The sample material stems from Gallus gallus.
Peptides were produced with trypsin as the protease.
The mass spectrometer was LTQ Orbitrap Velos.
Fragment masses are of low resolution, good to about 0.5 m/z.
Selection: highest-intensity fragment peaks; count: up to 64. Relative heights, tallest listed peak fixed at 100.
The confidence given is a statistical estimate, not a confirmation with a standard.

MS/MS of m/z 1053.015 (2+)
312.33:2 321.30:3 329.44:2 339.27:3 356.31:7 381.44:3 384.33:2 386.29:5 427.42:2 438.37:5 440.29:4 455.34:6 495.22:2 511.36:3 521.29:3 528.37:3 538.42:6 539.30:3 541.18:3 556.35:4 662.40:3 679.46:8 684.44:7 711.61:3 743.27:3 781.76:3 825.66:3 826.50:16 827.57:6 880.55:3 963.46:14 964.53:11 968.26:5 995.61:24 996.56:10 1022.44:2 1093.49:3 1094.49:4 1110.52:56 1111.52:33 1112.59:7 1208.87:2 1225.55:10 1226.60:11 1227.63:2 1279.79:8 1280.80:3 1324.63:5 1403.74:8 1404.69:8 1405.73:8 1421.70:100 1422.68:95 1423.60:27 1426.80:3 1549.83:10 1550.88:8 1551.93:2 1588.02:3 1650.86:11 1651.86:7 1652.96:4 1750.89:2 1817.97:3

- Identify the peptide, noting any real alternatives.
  {"AVGQVTKPVDFHFC(cam)TENR": "99%"}

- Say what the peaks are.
    339.27 b4-17
  356.31 b4
  427.42 a5
  438.37 b5-17
  455.34 b5
  528.37 a6
  538.42 b6-18
  556.35 b6
  662.40 y5-17
  679.46 y5
  684.44 b7
  711.61 y11^2
  826.50 y6
  827.57 y6 iso1
  880.55 b9
  963.46 y7
  968.26 y16^2
  995.61 b10
  996.56 b10 iso1
  1093.49 y8-17
  1110.52 y8
  1111.52 y8 iso1
  1225.55 y9
  1279.79 b12
  1280.80 b12 iso1
  1324.63 y10
  1403.74 y11-18
  1404.69 y11-17
  1405.73 y11-17 iso1
  1421.70 y11
  1422.68 y11 iso1
  1426.80 b13
  1549.83 y12
  1550.88 y12 iso1
  1650.86 y13
  1651.86 y13 iso1

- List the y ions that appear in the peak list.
  y5, y6, y7, y8, y9, y10, y11, y12, y13 and y16.

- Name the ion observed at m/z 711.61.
  The ion at m/z 711.61 is y11^2, corresponding to the last 11 residues (PVDFHFCTENR), charge 2+.

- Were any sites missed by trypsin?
  No missed sites.

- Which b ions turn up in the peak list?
  b4, b5, b6, b7, b9, b10, b12 and b13.